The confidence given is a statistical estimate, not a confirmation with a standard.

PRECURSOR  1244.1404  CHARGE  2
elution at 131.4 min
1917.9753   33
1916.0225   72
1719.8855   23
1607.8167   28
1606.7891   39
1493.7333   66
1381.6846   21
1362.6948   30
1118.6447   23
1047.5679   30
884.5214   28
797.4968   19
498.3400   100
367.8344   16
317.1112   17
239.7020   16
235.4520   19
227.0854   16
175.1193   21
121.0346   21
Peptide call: ALSNDAPVLLMDEAYSALDPLIR
Estimated confidence: strong
Alternatives: none
Formula: C110H179N27O36S
Monoisotopic mass: 2486.2727 Da
Precursor error: -2.6 ppm
Bonds covered: 8 of 22
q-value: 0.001
Observed mass: 2486.266 Da
Order not fixed by the main ion series: A1-A6, P7-V8, D12-Y15, A17-D19, P20-I22
Interpreted peaks: 175.1193 (y1), 317.1112 (int SND), 498.3400 (y4), 797.4968 (y7), 884.5214 (y8), 1362.6948 (y12), 1493.7333 (y13), 1719.8855 (y15), 1916.0225 (y17)

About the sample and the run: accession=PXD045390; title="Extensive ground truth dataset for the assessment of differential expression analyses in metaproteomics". The digestion used trypsin. Mass spectrometer: Orbitrap Exploris 480. Fragmentation method: HCD.